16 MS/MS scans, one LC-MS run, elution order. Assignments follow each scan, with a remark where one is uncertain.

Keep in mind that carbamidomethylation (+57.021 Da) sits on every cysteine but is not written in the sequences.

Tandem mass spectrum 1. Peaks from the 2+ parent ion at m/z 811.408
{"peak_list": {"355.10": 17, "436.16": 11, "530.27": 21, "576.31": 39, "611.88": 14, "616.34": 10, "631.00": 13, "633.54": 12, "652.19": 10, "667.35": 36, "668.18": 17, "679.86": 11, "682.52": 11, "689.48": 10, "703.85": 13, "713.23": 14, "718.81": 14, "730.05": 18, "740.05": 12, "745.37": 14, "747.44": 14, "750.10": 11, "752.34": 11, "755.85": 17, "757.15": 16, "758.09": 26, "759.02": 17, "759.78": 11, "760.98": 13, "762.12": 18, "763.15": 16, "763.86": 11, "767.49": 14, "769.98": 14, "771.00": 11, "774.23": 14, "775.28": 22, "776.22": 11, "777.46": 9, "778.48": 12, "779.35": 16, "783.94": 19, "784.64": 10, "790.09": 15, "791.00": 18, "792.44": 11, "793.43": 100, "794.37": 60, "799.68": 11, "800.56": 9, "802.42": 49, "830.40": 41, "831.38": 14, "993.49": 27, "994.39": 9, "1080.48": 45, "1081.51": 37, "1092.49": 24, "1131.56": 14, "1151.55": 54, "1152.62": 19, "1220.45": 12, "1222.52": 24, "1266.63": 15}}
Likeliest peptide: ANTLAASYYHQVQR, probability 0.99
Intensity explained: 40%
Bonds covered: 9 of 13
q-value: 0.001
Explained peaks:
y(4)	530.27
y(9)(2+)	576.31
y(10)(2+)	611.88
y(5)	667.35
y(5) 13C	668.18
y(12)(2+)	718.81
b(8)	792.44
p-H2O(2+)	802.42
y(6)	830.40
y(6) 13C	831.38
y(7)	993.49
y(7) 13C	994.39
y(8)	1080.48
y(8) 13C	1081.51
b(10)	1092.49
y(9)	1151.55
y(9) 13C	1152.62
b(11)	1220.45
y(10)	1222.52

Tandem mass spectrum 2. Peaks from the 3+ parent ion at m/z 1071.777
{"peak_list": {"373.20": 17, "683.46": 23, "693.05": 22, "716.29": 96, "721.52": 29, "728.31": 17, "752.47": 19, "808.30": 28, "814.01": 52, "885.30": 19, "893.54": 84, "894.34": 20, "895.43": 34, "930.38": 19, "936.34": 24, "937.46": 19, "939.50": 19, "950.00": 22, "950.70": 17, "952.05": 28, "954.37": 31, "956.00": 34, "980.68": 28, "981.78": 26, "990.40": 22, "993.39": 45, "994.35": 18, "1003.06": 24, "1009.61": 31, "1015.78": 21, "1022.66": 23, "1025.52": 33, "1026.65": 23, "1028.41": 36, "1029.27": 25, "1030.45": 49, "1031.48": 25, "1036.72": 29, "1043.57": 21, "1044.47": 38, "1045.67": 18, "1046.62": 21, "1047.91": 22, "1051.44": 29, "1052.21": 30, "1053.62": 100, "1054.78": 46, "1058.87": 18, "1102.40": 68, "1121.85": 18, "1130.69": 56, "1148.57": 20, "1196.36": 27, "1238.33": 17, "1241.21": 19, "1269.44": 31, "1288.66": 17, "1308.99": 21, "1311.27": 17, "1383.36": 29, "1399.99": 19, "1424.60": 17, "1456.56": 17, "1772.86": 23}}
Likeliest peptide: GGGGGYGGGGGGYGGQGGGGYGQGGGGGYGQGGGGYGGQR, probability 0.90
Intensity explained: 35%
Bonds covered: 11 of 39
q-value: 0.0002
Explained peaks:
y(16)(2+)	693.05
b(11)-H2O	716.29
y(17)(2+)	721.52
y(9)	808.30
b(22)-H2O(2+) or y(19)(2+)	814.01
y(20)(2+)	895.43
y(10) or b(13)-H2O	936.34
b(13)	954.37
y(23)(2+)	980.68
y(11)	993.39
y(11) 13C	994.35
y(24)(2+)	1009.61
y(26)(2+)	1102.40
y(27)(2+)	1130.69
b(16)	1196.36
y(30)(2+)	1269.44
y(34)(2+)	1383.36
b(20) or y(17)-NH3	1424.60

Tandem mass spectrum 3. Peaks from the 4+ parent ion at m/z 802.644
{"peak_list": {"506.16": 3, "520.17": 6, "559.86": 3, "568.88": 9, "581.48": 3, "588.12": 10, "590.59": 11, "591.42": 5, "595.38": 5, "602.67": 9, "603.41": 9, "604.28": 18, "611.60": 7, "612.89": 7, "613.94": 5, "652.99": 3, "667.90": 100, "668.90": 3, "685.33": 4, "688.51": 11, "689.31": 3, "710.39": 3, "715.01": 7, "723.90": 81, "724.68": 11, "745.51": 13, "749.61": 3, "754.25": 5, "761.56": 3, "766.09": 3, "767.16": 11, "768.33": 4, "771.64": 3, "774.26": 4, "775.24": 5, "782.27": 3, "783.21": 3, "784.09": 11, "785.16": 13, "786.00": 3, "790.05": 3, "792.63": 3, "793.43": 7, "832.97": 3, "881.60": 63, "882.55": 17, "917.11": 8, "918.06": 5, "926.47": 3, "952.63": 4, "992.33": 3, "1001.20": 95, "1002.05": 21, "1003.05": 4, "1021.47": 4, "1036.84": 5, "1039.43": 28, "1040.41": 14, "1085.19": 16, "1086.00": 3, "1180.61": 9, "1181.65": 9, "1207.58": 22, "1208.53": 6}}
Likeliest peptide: DTEGEHVTGLPAPAAPASVQTHHDTDVVVEK, probability 0.90
Intensity explained: 63%
Bonds covered: 8 of 30
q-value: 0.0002
Explained peaks:
b(11)(2+)	568.88
y(16)(3+)	588.12
b(12)(2+)	604.28
y(19)(3+)	667.90
y(6) or b(14)(2+)	688.51
b(15)(2+) or y(21)(3+)	723.90
y(15)(2+)	832.97
y(16)(2+)	881.60
y(17)(2+)	917.11
b(9)	926.47
y(18)(2+)	952.63
y(19)(2+)	1001.20
b(10)	1039.43
b(10) 13C	1040.41
y(21)(2+)	1085.19
b(12)	1207.58
b(12) 13C	1208.53

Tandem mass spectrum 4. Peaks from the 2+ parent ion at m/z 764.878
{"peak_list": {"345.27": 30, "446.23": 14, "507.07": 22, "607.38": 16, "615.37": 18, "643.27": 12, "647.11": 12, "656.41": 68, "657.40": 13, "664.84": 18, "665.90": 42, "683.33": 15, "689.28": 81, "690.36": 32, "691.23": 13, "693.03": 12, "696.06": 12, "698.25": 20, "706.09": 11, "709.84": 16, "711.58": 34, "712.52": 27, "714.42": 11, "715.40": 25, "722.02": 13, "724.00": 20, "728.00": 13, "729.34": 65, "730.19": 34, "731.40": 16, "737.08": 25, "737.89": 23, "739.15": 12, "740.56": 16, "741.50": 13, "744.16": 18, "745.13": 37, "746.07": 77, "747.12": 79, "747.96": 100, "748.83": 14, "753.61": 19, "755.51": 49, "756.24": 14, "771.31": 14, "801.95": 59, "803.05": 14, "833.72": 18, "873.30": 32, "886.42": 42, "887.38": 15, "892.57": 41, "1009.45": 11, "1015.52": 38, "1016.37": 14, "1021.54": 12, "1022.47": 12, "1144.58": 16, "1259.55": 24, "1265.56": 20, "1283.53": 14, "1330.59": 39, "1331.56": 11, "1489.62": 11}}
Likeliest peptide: VVADEEDDPLTVAR, probability 0.99
Intensity explained: 33%
Bonds covered: 11 of 13
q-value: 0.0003
Explained peaks:
y(3)	345.27
y(4)	446.23
a(6)	615.37
b(6)	643.27
y(6)	656.41
y(6) 13C	657.40
y(12)(2+)	665.90
y(13)(2+)	715.40
p-H2O(2+)	755.51
y(7)	771.31
b(8)	873.30
y(8)	886.42
y(8) 13C	887.38
y(9)	1015.52
y(9) 13C	1016.37
y(10)	1144.58
y(11)	1259.55
b(12)-H2O	1265.56
b(12)	1283.53
y(12)	1330.59
y(12) 13C	1331.56

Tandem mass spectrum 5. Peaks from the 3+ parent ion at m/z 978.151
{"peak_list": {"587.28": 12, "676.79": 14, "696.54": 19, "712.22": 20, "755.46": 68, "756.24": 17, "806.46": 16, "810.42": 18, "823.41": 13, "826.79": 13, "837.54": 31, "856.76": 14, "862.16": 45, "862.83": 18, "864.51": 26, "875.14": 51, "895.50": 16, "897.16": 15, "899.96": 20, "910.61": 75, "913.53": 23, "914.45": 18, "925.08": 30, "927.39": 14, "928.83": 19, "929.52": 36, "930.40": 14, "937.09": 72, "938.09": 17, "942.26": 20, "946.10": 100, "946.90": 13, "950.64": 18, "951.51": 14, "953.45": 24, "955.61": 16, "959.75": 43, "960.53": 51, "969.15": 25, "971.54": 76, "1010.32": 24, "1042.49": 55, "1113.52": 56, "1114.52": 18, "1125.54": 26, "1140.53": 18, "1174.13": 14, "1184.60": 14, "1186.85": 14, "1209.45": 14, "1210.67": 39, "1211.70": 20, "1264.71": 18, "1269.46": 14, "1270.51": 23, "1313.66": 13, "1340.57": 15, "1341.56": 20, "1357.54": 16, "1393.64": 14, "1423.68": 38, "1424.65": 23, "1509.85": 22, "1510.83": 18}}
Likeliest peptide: KEEAEPSAAPAEAAAPVEAAAPAAEVVEEK, probability 0.99
Intensity explained: 57%
Bonds covered: 12 of 29
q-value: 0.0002
Explained peaks:
b(5)	587.28
b(14)(2+)	676.79
b(15)(2+)	712.22
y(15)(2+)	755.46
b(17)(2+)	810.42
y(17)(2+)	826.79
y(18)(2+)	862.16
b(18)(2+)	875.14
b(9)-H2O	895.50
b(19)(2+)	910.61
b(9)	913.53
b(20)-H2O(2+)	937.09
b(20)(2+)	946.10
y(9)	971.54
b(10) or y(21)(2+)	1010.32
y(10)	1042.49
y(11)	1113.52
y(11) 13C	1114.52
y(24)(2+)	1125.54
y(12)	1184.60
b(12)	1210.67
b(12) 13C	1211.70
y(13)	1313.66
b(29)(2+) or y(29)-H2O(2+)	1393.64
b(15)	1423.68
b(15) 13C	1424.65
y(15)	1509.85
y(15) 13C	1510.83

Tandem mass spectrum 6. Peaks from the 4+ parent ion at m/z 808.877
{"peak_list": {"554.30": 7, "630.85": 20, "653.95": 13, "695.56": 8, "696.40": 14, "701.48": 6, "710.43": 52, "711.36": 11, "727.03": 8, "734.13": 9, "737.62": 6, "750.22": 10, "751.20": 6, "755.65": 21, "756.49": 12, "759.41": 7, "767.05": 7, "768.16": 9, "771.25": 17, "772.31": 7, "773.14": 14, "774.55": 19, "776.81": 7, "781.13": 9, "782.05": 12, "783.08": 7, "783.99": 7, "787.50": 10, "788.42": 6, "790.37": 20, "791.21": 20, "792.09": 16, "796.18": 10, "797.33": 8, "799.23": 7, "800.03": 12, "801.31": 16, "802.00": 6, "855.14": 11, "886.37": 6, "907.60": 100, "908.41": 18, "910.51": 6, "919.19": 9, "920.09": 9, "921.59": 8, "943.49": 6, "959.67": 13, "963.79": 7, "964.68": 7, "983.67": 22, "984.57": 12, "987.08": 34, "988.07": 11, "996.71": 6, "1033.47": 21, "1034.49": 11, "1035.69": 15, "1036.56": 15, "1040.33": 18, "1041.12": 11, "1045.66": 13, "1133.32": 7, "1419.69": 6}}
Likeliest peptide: KPEDWDDKEYIPDPEDVKPEGYDDIPK, probability 0.99
Intensity explained: 45%
Bonds covered: 11 of 26
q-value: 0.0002
Explained peaks:
y(11)(2+)	630.85
b(10)(2+)	653.95
b(11)(2+)	710.43
y(6)	750.22
b(6)	771.25
b(6) 13C	772.31
y(7)-NH3	790.37
y(14)(2+)	801.31
b(7)	886.37
y(16)(2+)	907.60
b(24)(3+)	959.67
b(16)(2+)	987.08
y(9)	1033.47
y(9) 13C	1034.49
y(26)(3+)	1035.69
b(17)(2+) or y(18)-H2O(2+)	1036.56
y(18)(2+)	1045.66
b(11)	1419.69

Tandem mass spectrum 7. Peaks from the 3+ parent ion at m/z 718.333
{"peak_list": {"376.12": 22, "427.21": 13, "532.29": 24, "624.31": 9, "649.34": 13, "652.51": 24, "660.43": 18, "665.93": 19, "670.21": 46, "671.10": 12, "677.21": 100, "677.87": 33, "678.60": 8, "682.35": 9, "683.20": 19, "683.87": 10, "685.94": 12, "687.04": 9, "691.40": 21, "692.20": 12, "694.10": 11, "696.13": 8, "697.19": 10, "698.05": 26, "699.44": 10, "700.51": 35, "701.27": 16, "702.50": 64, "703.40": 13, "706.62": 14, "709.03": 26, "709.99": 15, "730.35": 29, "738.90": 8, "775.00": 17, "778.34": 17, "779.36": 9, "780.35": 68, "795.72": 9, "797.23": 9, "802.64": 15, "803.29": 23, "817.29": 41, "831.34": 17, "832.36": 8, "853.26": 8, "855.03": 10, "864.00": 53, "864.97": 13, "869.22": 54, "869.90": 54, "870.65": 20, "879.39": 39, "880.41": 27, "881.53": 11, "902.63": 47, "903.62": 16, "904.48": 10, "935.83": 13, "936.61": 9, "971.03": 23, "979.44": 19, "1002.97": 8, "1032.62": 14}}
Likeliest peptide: LVDVPEMNYTSEDQPYPR, probability 0.90
Intensity explained: 9%
Bonds covered: 4 of 17
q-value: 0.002
Explained peaks:
b(4)	427.21
y(4)	532.29
y(5)	660.43
y(14)(2+)	864.00
y(16)(2+)	971.03

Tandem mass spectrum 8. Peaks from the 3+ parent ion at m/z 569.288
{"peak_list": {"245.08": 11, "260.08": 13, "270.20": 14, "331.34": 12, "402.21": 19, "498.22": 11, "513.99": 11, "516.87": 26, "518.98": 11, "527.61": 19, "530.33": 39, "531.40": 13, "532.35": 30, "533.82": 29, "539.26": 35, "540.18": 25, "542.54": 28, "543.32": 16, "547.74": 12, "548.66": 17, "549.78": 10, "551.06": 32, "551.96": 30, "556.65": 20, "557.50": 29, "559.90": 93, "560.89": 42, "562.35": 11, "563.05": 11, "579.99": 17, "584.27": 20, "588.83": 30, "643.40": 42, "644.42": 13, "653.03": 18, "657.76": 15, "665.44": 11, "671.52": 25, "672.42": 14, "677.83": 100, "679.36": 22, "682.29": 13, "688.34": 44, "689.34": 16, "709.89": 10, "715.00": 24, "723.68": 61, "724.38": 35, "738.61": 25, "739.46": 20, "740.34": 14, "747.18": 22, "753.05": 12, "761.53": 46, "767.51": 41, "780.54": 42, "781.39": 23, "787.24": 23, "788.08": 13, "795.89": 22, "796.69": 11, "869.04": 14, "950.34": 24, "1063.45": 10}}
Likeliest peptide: ATDSESTEEILQAALK, probability 0.90
Intensity explained: 33%
Bonds covered: 9 of 15
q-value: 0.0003
Explained peaks:
y(2) or a(3)	260.08
b(3)-H2O	270.20
y(3)	331.34
y(4)	402.21
y(5)	530.33
y(5) 13C	531.40
b(10)(2+)	532.35
b(11)-H2O(2+)	579.99
b(11)(2+)	588.83
y(6)	643.40
y(6) 13C	644.42
b(12)(2+)	653.03
b(13)(2+)	688.34
y(13)(2+)	709.89
b(14)-H2O(2+)	715.00
b(14)(2+)	723.68
y(14)(2+)	767.51
b(15)(2+)	780.54
b(9)	950.34
b(10)	1063.45

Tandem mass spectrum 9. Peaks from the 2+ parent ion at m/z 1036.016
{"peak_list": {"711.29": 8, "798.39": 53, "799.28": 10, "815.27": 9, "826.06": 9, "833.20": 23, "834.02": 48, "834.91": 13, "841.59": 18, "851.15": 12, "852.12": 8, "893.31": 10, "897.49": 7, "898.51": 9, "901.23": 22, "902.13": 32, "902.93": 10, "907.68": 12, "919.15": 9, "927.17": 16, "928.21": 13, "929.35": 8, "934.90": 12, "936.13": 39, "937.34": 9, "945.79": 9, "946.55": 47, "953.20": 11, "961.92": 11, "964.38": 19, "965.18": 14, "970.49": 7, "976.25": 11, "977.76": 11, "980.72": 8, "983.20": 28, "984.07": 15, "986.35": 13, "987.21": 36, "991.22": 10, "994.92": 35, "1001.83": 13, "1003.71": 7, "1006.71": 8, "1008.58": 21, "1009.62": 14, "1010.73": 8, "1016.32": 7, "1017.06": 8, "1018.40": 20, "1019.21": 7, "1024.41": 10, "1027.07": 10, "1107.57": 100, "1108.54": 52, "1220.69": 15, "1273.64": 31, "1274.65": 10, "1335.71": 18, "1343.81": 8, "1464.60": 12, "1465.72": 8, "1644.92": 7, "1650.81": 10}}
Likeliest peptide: SLGYGEEDLPLVSYQSVSK, probability 0.99
Intensity explained: 38%
Bonds covered: 9 of 18
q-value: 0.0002
Explained peaks:
y(6)	711.29
y(7)	798.39
y(7) 13C	799.28
y(15)(2+)	826.06
y(8)	897.49
y(16)(2+)	907.68
y(17)(2+)	936.13
b(9)	964.38
b(9) 13C	965.18
p-H2O(2+)	1027.07
y(10)	1107.57
y(10) 13C	1108.54
y(11)	1220.69
b(12)	1273.64
b(12) 13C	1274.65
y(12)	1335.71
y(15)	1650.81

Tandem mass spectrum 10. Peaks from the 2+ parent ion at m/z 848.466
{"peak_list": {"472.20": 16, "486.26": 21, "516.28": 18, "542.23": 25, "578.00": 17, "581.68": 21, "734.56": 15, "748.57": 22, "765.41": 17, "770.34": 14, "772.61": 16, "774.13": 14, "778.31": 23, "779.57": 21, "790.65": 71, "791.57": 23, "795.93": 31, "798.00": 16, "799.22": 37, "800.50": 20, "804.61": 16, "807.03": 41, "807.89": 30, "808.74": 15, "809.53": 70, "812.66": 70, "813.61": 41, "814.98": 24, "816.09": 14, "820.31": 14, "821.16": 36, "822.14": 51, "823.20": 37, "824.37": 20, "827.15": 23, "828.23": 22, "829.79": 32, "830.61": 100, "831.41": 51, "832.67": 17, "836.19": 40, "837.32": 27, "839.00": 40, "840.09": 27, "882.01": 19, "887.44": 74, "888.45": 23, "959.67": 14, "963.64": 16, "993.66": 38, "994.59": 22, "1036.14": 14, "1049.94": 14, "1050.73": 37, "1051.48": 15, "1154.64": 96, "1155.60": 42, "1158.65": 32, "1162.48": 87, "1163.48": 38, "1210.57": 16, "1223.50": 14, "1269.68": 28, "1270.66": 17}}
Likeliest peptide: AELLDPAVDGTLNVLR, probability 0.90
Intensity explained: 22%
Bonds covered: 5 of 15
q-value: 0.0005
Explained peaks:
b(5)	542.23
y(11)(2+)	578.00
y(14)(2+)	748.57
y(7)	772.61
b(8)	809.53
y(8)	887.44
y(8) 13C	888.45
y(11)	1154.64
y(11) 13C	1155.60
y(12)	1269.68
y(12) 13C	1270.66

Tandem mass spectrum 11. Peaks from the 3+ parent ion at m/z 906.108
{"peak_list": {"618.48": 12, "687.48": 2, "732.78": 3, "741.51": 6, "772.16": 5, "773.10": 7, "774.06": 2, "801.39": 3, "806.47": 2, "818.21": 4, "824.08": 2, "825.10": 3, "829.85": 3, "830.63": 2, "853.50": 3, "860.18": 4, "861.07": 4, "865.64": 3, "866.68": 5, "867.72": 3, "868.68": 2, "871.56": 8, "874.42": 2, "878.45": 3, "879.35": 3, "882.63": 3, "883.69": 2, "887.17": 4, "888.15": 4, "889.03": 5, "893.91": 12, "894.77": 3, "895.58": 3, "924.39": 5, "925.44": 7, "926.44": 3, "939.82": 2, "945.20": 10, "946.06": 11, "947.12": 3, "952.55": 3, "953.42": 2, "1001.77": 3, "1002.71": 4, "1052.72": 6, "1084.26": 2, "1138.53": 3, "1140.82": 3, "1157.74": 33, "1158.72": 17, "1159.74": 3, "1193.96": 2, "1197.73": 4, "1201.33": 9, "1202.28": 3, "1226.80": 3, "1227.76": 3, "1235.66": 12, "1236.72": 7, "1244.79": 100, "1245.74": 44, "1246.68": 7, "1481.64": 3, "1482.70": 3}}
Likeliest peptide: LMEGDHVGPFNLGNPGEFTMLELAK, probability 0.90
Intensity explained: 9%
Bonds covered: 3 of 24
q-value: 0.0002
Explained peaks:
y(11)(2+)	618.48
b(14)(2+)	741.51
y(8)	952.55
y(10)	1138.53
y(11)	1235.66
b(14)	1481.64
b(14) 13C	1482.70

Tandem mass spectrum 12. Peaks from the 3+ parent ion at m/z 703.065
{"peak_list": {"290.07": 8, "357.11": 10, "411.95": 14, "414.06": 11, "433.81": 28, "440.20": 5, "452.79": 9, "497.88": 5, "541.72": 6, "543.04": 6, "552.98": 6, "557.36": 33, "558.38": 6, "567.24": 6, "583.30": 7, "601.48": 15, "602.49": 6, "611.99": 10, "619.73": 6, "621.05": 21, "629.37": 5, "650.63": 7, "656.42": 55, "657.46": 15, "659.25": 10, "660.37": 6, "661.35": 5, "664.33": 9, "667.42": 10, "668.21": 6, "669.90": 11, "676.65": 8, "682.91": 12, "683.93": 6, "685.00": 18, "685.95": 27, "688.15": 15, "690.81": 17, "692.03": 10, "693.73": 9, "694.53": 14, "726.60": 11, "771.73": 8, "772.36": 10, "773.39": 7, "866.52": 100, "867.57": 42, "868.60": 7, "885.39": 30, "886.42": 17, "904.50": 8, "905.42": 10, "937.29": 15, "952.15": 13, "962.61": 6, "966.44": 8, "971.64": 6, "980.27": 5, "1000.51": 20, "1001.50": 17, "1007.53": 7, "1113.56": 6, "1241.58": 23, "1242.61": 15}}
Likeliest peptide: YAPPTELLDLQPLPVTALR, probability 0.90
Intensity explained: 51%
Bonds covered: 9 of 18
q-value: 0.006
Explained peaks:
y(8)(2+)	433.81
y(9)(2+)	497.88
b(10)(2+)	557.36
y(11)(2+)	611.99
y(6)	656.42
y(6) 13C	657.46
b(6)	659.25
b(12)(2+)	669.90
b(13)(2+)	726.60
b(7)	772.36
y(8)	866.52
y(8) 13C	867.57
b(8)	885.39
b(8) 13C	886.42
y(17)(2+)	937.29
b(9)	1000.51
b(10)	1113.56
b(11)	1241.58
b(11) 13C	1242.61

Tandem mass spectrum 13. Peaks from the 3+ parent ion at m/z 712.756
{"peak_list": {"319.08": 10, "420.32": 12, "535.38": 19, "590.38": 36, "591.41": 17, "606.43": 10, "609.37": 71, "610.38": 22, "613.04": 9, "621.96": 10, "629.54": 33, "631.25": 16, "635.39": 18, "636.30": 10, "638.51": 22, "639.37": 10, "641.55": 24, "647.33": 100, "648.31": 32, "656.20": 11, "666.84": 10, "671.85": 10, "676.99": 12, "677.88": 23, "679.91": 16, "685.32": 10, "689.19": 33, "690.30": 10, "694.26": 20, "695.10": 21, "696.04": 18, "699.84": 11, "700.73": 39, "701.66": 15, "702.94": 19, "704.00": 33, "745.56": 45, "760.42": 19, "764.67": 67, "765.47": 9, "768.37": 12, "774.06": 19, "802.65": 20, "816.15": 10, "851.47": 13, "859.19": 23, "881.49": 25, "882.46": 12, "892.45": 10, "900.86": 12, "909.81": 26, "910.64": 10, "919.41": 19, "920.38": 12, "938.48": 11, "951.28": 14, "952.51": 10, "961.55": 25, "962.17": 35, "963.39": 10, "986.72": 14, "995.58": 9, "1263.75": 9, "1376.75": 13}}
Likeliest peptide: LTPLAIELSEPVILGGLTTAK, probability 0.99
Intensity explained: 53%
Bonds covered: 14 of 20
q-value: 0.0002
Explained peaks:
y(3)	319.08
y(4)	420.32
y(11)(2+)	535.38
y(6)	590.38
b(6)	609.37
b(6) 13C	610.38
y(7)	647.33
y(7) 13C	648.31
b(13)-H2O(2+)	679.91
b(13)(2+)	689.19
y(14)(2+)	699.84
b(14)(2+)	745.56
y(8)	760.42
y(15)(2+)	764.67
b(15)(2+)	774.06
b(16)(2+)	802.65
b(8)	851.47
b(17)(2+)	859.19
b(18)(2+)	909.81
b(9)	938.48
b(19)-H2O(2+)	951.28
y(19)(2+)	961.55
b(20)-H2O(2+)	986.72
b(20)(2+)	995.58
b(12)	1263.75
b(13)	1376.75

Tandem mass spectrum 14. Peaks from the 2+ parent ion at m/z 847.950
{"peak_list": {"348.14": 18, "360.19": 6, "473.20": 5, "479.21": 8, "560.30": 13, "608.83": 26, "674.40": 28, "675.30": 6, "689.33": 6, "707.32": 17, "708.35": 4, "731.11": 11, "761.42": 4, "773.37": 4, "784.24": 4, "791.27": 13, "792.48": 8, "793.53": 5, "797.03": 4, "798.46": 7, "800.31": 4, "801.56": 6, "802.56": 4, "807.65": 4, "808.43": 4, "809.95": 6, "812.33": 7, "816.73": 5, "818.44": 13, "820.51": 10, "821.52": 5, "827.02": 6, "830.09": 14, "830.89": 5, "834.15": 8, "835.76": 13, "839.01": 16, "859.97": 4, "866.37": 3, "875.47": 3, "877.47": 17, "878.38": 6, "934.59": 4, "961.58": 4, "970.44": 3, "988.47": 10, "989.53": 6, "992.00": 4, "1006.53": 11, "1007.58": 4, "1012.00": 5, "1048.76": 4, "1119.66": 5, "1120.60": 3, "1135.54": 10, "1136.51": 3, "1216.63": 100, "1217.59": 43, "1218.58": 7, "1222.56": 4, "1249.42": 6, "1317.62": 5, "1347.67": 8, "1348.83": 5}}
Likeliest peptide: SFLMPIEGIFSIQGR, probability 0.99
Intensity explained: 69%
Bonds covered: 11 of 14
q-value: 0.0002
Explained peaks:
b(3)	348.14
y(3)	360.19
y(4)	473.20
b(4)	479.21
y(5)	560.30
y(11)(2+)	608.83
y(12)(2+)	674.40
y(6)	707.32
y(6) 13C	708.35
y(13)(2+)	731.11
b(7)-H2O	800.31
b(7)	818.44
y(7)	820.51
y(7) 13C	821.52
p-H2O(2+)	839.01
b(8)	875.47
y(8)	877.47
y(8) 13C	878.38
b(9)-H2O	970.44
b(9)	988.47
y(9)	1006.53
y(9) 13C	1007.58
y(10)	1119.66
y(10) 13C	1120.60
b(10)	1135.54
b(10) 13C	1136.51
y(11)	1216.63
y(11) 13C	1217.59
b(11)	1222.56
b(12)-H2O	1317.62
y(12)	1347.67
y(12) 13C	1348.83

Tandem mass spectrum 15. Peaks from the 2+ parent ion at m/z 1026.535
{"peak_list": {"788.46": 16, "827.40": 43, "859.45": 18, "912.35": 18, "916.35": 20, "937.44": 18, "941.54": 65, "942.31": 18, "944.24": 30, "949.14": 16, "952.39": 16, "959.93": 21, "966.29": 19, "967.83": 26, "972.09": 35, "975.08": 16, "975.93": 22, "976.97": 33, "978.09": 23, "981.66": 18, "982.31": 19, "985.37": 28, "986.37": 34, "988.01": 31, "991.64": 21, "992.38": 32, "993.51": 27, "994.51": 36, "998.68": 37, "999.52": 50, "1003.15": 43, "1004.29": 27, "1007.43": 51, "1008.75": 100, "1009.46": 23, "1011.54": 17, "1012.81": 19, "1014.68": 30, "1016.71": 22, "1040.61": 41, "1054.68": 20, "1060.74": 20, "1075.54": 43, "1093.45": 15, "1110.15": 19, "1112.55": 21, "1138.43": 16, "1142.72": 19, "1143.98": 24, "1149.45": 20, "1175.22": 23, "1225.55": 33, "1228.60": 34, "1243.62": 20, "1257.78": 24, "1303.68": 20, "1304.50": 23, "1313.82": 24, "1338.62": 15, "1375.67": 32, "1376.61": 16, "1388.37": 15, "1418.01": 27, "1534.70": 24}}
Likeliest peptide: IDFTSIFSTVNPIVEDVR, probability 0.90
Intensity explained: 18%
Bonds covered: 7 of 17
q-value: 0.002
Explained peaks:
y(14)(2+)	788.46
y(7)	827.40
y(8)	941.54
y(9)	1040.61
b(10)-H2O	1093.45
b(11)	1225.55
y(11)	1228.60
y(12)	1375.67
y(12) 13C	1376.61
b(14)	1534.70

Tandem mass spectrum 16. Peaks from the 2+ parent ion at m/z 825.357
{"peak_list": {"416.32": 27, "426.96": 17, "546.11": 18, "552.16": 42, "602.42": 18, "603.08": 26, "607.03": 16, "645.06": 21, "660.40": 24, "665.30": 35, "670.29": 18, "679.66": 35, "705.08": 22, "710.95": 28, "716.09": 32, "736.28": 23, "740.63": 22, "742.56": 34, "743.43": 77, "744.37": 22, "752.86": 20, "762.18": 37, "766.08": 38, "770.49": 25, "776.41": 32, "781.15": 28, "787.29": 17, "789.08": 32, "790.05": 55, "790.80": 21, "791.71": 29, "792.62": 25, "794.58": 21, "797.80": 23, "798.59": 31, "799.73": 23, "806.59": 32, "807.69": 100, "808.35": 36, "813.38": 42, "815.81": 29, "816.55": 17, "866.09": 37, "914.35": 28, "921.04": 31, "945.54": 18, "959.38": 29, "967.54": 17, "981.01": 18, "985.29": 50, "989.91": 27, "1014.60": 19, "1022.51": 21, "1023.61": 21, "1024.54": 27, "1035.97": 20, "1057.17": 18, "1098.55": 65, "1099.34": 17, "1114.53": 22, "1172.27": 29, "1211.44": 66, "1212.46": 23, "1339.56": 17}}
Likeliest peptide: DYEDMM[Oxidation]LALLGAEY, probability 0.60 / DYEDM[Oxidation]MLALLGAEY, probability 0.30
Explained peaks (best match):
y(5)	552.16
y(6)	665.30
y(7)	736.28
p-H2O(2+)	816.55
b(7)	914.35
b(8)	985.29
b(10)	1211.44
b(10) 13C	1212.46
b(12)	1339.56

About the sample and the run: Cleavage enzyme: trypsin. MS2 fragmentation method: CID. Low-resolution MS/MS; allow 0.5 m/z on fragment masses.